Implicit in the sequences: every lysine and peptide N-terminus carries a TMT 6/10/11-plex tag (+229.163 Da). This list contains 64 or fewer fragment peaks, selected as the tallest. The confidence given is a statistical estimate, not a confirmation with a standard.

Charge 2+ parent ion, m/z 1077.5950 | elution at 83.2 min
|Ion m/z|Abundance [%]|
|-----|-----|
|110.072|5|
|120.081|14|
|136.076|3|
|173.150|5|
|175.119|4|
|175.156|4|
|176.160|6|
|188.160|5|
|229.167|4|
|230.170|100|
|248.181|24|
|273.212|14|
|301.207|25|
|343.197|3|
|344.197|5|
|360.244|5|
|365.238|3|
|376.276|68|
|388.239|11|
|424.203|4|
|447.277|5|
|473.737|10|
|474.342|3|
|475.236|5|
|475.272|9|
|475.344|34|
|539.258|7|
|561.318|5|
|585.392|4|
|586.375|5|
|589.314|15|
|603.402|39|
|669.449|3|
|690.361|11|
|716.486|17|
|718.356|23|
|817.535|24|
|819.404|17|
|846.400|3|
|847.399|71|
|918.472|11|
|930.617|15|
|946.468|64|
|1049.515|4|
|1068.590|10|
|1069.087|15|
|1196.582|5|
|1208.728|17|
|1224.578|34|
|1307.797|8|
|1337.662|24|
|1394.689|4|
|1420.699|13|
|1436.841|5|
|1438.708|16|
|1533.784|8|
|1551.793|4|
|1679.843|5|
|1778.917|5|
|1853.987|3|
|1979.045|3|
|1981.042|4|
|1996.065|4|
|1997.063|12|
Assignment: ASSNEEVMFLTIQVK, probability 99%
Calculated monoisotopic mass: 2153.1808 Da | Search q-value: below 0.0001 | Protein: Alpha-2-macroglobulin (A2M, F6RI47) | Protein positions: 94-108 | Protein's organism: Equus caballus | Precursor neutral mass: 2153.175 Da | Order not shown by the fragments: M8-F9
Fragment assignments:
* 376.28 = y1
* 475.34 = y2
* 603.40 = y3
* 716.49 = y4
* 817.54 = y5
* 930.62 = y6
* 1208.73 = y8
* 1307.80 = y9
* 1436.84 = y10
* 1853.99 = y14
* 301.21 = b1
* 388.24 = b2
* 475.27 = b3
* 589.31 = b4
* 718.36 = b5
* 847.40 = b6
* 946.47 = b7
* 1224.58 = b9
* 1337.66 = b10
* 1438.71 = b11
* 1551.79 = b12
* 1679.84 = b13
* 1778.92 = b14
* 585.39 = y3-H2O
* 586.38 = y3-NH3
* 1420.70 = b11-H2O
* 1533.78 = b12-H2O
* 273.21 = a1
* 360.24 = a2
* 447.28 = a3
* 561.32 = a4
* 690.36 = a5
* 819.40 = a6
* 918.47 = a7
* 1196.58 = a9
* 1068.59 = parent-H2O++
* 1069.09 = parent-NH3++
* 343.20 = int(TIQ)
* 120.08 = F immonium
* 230.17 = whole tag

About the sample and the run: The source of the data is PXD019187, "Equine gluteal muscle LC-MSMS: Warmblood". In terms of species, the sample is from Equus caballus. Experimental condition: strain: Warmblood; material: gluteus medius muscle; mixed groups: myofibrillar myopathy and control horses in one TMT10 set; extract: RIPA buffer protein extract, tryptic peptides. The sample was digested using trypsin. The mass spectrometer used for acquisition was Q Exactive HF.